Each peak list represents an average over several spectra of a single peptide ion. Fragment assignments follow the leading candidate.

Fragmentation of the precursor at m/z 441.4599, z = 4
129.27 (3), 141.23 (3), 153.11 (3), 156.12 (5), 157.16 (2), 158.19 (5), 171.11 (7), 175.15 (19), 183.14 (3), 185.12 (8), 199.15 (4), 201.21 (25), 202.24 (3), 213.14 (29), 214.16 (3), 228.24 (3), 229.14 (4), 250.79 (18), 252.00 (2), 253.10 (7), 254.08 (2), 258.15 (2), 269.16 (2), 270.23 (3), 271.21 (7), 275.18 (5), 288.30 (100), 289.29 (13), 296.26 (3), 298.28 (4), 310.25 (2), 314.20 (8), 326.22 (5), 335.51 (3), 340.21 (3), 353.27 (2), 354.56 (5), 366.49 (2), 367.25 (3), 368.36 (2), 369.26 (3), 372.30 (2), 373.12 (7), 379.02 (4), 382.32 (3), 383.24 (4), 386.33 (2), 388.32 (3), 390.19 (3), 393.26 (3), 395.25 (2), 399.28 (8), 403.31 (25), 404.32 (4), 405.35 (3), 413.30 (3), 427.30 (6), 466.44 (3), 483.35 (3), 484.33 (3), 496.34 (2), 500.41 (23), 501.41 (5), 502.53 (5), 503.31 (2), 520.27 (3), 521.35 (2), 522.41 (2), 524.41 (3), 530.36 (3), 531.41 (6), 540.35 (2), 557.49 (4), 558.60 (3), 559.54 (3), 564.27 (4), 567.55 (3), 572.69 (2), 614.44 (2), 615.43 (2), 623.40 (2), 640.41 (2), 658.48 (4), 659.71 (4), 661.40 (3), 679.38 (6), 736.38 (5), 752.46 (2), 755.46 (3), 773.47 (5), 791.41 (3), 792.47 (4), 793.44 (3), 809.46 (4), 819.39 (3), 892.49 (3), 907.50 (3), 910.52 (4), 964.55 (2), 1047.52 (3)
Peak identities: 175.15 (y1), 288.30 (y2), 403.31 (y3), 500.41 (y4), 250.79 (y4^2), 658.48 (y6), 773.47 (y7), 910.52 (y8), 1047.52 (y9), 199.15 (b2), 314.20 (b3), 640.41 (y6-18), 755.46 (y7-18), 404.32 (y3 isotope), 501.41 (y4 isotope)
Leading candidate: TPDISAMHHDGTPDLR
Conf.: very high, 99%
PTMs: none
Intensity explained: 40%
Order not shown by the fragments: T1-P2, I4-M7, G11-T12

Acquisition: Species: Zea mays. Fragmentation: HCD. Fragment m/z values are accurate only to about 0.5.